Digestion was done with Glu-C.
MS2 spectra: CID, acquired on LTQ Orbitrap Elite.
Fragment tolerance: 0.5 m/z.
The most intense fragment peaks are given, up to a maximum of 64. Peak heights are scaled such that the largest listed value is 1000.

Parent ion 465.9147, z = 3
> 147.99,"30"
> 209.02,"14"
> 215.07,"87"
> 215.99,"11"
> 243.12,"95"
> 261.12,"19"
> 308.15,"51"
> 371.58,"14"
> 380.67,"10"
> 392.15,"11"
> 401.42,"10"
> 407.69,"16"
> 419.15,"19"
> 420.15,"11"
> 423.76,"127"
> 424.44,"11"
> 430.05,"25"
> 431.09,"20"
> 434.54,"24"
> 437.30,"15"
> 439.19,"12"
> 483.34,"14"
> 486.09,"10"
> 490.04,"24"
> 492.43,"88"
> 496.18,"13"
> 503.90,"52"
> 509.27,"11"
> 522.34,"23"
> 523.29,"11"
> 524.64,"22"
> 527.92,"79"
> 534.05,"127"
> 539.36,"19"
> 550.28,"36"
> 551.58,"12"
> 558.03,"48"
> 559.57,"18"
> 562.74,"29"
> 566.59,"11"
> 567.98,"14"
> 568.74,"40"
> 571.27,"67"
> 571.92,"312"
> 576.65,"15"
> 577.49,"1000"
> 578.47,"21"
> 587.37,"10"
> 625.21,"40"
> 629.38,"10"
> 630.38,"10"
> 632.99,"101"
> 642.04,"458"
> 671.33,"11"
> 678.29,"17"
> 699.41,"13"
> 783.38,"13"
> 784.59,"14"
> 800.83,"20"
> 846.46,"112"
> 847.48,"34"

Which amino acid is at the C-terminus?
Glutamate (E).

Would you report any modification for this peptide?
None.

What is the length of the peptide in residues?
Its length is 13 residues.

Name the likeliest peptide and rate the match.
IEVAHPAAKSMIE
Match confidence: 0.99

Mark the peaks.
147.99 [y1+]; 215.07 [a2+]; 243.12 [b2+]; 423.76 [y8++]; 492.43 [y9++]; 522.34 [a5+]; 527.92 [y10++]; 550.28 [b5+]; 577.49 [y11++]; 632.99 [y12-H2O++]; 642.04 [y12++]; 846.46 [y8+]; 847.48 [y8+ iso1]

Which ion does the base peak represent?
The m/z 577.49 peak is y11++, meaning the last 11 residues (VAHPAAKSMIE), charge 2+.

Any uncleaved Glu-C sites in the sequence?
Number missed: 1, directly after E2.

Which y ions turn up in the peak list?
y1, y8, y9, y10, y11 and y12.

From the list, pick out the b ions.
b2 and b5.